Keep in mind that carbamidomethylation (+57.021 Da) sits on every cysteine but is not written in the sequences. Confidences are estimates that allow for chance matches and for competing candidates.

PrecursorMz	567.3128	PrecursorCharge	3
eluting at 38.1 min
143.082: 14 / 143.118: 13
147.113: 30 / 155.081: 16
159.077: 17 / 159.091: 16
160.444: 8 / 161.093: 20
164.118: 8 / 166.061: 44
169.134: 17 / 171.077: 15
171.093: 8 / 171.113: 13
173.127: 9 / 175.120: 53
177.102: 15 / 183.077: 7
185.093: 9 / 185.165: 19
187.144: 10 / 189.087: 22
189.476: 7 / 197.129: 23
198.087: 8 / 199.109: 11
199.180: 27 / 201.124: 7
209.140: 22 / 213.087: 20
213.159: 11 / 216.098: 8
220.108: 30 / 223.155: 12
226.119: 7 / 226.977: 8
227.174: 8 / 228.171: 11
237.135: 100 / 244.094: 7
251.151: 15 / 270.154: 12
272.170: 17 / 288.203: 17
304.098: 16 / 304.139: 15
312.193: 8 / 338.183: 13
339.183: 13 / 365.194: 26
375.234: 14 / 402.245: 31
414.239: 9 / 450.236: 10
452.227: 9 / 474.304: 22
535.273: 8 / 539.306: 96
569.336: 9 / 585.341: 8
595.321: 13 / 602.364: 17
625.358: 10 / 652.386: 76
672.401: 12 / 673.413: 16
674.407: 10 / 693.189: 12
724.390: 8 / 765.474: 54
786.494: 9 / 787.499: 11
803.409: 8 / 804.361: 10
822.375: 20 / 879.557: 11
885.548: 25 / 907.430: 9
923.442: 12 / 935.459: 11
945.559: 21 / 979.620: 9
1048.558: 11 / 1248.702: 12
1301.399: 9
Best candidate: VHQSPDGTLLIHNLR
Confidence: high
Other possibilities: nothing close
Modifications: none
Molecular formula: C74H122N24O22
Monoisotopic mass: 1698.9166 Da
Backbone bonds with an ion: 10 of 14
Protein's organism: Bos taurus
Measured neutral mass: 1698.917 Da
Fragment assignments:
b_2 237.14
y_4 539.31
y_5 652.39
y_6 765.47
y_1 175.12
y_3 402.25
b_3 365.19
a_2 209.14
b_8 822.38
y_2 288.20
y_4^2+ 270.15
y_11 1248.70
b_9 935.46
b_8-H2O 804.36
b_4 452.23

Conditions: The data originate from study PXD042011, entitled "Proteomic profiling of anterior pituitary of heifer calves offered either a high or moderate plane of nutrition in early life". Organism of origin: Bos taurus. Conditions of this sample: material: anterior pituitary; time: 21 weeks of age. Cleaved with trypsin. Peptides were fragmented with HCD and the spectra were recorded on Q Exactive HF.